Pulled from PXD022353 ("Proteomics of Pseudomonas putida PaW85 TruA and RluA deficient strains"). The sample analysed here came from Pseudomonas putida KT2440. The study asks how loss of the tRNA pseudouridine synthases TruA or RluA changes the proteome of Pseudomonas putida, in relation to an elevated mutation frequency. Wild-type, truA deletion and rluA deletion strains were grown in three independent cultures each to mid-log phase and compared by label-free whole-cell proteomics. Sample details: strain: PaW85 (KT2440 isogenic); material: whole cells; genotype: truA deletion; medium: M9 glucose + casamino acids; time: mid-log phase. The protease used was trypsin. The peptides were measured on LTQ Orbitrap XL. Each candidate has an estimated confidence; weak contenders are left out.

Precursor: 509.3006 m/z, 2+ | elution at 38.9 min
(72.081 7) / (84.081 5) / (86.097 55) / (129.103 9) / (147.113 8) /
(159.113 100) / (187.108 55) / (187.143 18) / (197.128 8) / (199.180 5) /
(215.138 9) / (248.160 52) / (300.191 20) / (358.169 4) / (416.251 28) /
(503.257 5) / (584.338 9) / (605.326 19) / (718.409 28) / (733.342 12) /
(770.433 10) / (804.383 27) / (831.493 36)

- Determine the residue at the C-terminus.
  Lysine, symbol K.

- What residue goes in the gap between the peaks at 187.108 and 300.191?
  The peaks are 113.083 apart, matching leucine or isoleucine (L/I) with residue mass 113.084.

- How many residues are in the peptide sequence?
  The peptide has 9 residues.

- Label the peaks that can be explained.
  y1 = 147.113, y2 = 248.160, y5 = 605.326, y6 = 718.409, y7 = 831.493, y7^2+ = 416.251, b2 = 187.108, b3 = 300.191, b7 = 770.433, y1-18 = 129.103, a2 = 159.113, internal NKD = 358.169, imm(V) = 72.081, imm(K-17) = 84.081, imm(L/I) = 86.097

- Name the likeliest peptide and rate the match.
  SVLINKDTK, probability 99%

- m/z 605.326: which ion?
  m/z 605.326 represents y5, namely the last 5 residues (NKDTK), charge 1+.

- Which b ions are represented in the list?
  b2, b3 and b7.

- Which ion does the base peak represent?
  The ion a2 gives the peak at m/z 159.113; it corresponds to the first 2 residues (SV), charge 1+, minus CO.